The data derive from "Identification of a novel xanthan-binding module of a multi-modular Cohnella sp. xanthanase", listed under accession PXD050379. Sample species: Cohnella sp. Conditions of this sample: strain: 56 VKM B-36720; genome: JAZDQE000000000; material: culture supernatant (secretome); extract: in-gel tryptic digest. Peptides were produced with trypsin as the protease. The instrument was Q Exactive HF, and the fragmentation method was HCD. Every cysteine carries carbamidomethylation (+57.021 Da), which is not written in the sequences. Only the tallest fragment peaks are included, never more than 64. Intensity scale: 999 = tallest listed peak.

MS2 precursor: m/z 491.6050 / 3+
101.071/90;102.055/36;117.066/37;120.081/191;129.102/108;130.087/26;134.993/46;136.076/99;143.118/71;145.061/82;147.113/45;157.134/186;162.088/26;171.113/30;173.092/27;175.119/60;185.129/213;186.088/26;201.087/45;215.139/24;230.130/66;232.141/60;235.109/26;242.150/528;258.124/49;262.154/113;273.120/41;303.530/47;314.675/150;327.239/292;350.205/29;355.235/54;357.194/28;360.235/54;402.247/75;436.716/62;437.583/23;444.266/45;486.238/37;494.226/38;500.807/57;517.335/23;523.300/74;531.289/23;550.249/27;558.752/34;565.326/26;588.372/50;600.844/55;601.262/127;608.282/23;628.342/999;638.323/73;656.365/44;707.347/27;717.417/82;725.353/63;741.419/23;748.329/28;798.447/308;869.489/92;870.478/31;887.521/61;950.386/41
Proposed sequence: SGQAELGIEALKEK (confidence 0.90)
PTMs: none
Formula: C63H109N17O23
Error: +3.4 ppm
Explained intensity: 17%
Backbone bonds with an ion: 9 of 13
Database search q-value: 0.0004
Protein match: Cell division protein FtsZ (ftsZ, A0ABT6TJY6)
Residues the ladder does not order: S1-G2, G7-I8, L11-E13
Peak identities: 101.071 is immonium Q | 102.055 is immonium E | 117.066 is a2 | 129.102 is y1-H2O | 130.087 is y1-NH3 | 145.061 is b2 | 147.113 is y1 | 273.120 is b3 | 350.205 is y6-H2O 2+ | 444.266 is y8 2+ | 500.807 is y9 2+ | 517.335 is y4 | 565.326 is y10 2+ | 588.372 is y5 | 600.844 is y11 2+ | 656.365 is y12-NH3 2+ | 717.417 is y6 | 887.521 is y8